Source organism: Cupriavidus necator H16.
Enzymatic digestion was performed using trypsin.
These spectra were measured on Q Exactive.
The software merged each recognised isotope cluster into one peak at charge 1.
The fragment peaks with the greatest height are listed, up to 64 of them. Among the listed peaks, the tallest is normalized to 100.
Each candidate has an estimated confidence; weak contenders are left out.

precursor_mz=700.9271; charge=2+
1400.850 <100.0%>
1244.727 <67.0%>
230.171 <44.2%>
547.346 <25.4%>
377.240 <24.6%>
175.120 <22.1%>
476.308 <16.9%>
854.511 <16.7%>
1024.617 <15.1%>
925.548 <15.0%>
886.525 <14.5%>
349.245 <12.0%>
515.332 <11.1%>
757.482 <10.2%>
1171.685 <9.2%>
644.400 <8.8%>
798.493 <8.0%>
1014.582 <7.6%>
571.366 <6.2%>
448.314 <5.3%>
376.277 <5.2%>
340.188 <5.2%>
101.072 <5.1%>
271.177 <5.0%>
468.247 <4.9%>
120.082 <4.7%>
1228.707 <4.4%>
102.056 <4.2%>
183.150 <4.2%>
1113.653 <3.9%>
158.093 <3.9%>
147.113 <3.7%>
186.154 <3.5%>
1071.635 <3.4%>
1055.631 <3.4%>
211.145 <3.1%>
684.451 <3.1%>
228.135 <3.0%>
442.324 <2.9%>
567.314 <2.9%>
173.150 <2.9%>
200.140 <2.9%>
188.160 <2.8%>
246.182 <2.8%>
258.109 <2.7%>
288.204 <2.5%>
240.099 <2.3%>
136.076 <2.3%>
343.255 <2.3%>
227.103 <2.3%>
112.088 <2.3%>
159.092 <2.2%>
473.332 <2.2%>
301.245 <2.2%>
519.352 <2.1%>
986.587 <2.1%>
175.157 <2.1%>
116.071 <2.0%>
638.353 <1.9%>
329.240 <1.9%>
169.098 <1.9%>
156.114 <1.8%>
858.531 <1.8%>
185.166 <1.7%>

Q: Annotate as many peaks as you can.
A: y1 = 175.120, y2 = 288.204, y4 = 515.332, y7 = 854.511, y8 = 925.548, y9 = 1024.617, b1 = 377.240, b2 = 476.308, b3 = 547.346, b4 = 644.400, b5 = 757.482, b6 = 886.525, b7 = 1014.582, b8 = 1113.653, y1-NH3 = 158.093, y2-NH3 = 271.177, a1 = 349.245, a2 = 448.314, a3 = 519.352, a6 = 858.531, a7 = 986.587, precursor = 1400.850, internal PIE = 340.188, internal PIEQ = 468.247, internal PIEQV = 567.314, Imm-Q = 101.072, Imm-E = 102.056, Imm-R-NH3 = 112.088, Imm-F = 120.082, cleaved tag = 230.171

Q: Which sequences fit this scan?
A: (tmt)-FVAPIEQVIR (very strong)

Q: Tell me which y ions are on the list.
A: y1, y2, y4, y7, y8 and y9.

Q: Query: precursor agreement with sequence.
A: Calculation gives m/z 700.9268, hence an error of +0.4 ppm.

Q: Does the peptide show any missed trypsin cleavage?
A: No missed cleavages.

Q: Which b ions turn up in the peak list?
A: b1, b2, b3, b4, b5, b6, b7 and b8.